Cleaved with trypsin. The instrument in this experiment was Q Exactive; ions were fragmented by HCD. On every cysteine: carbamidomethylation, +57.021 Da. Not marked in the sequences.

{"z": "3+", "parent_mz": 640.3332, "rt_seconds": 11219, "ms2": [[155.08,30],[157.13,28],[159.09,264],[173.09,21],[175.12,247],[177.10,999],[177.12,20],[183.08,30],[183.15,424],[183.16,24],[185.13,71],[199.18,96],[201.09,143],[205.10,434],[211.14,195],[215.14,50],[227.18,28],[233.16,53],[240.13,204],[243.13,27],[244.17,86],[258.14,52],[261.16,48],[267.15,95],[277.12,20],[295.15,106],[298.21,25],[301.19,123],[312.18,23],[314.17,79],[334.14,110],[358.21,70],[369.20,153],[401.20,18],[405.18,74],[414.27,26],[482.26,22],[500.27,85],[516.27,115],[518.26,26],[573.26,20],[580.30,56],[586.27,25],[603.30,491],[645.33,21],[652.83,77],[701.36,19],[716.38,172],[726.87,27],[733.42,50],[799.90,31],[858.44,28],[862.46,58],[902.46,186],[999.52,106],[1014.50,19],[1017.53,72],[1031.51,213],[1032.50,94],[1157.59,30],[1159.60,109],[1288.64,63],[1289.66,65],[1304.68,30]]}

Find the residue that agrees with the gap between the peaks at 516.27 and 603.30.
Observed 87.03, residue mass 87.03, matched to serine (S).

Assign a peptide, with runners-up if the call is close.
GFEALIEKEWISFGHR
Certainty: 0.99

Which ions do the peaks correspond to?
157.13 (int(AL-CO)), 159.09 (imm(W)), 173.09 (int(EA-CO)), 175.12 (y1), 177.10 (a2), 183.08 (int(EA-H2O)), 185.13 (int(AL)), 199.18 (int(LI-CO)), 201.09 (int(EA)), 205.10 (b2), 215.14 (int(IE-CO)), 227.18 (int(LI)), 240.13 (int(EK-H2O)), 243.13 (int(IE)), 258.14 (int(EK)), 277.12 (int(FE)), 298.21 (int(ALI)), 312.18 (y2), 314.17 (int(EAL)), 334.14 (b3), 369.20 (y3), 405.18 (b4), 500.27 (int(IEKE)), 516.27 (y4), 518.26 (b5), 573.26 (int(EKEW)), 580.30 (y9 2+), 586.27 (y5-NH3), 603.30 (y5), 701.36 (y11 2+), 716.38 (y6), 902.46 (y7), 999.52 (b9-H2O), 1017.53 (b9), 1031.51 (y8), 1159.60 (y9), 1288.64 (y10), 1289.66 (y10 isotope)